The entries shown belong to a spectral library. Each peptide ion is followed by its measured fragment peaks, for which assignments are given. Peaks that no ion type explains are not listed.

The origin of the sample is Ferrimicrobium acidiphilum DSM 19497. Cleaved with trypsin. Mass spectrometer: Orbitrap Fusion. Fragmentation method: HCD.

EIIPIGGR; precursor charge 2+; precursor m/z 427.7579
102.055 2 a1
175.119 5 y1
183.149 10 internal-IP-CO
211.144 4 internal-IP
215.139 35 a2
225.123 5 b2-H2O
243.134 24 b2
250.153 33 y5^2
268.165 2 internal-PIG
272.135 2 y3-NH3
289.162 17 y3
306.695 2 y6^2
402.246 11 y4
482.275 6 y5-NH3
499.299 100 y5
612.383 18 y6
Assignment confidence: 0.99

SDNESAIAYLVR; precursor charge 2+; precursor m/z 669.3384
136.076 53 imm Y
175.119 11 y1
244.093 20 internal-NE
387.272 11 y3
550.336 30 y4
586.217 16 b6-H2O
621.373 67 y5
734.458 67 y6
805.492 66 y7
892.528 100 y8
1021.577 29 y9
Assignment confidence: 0.99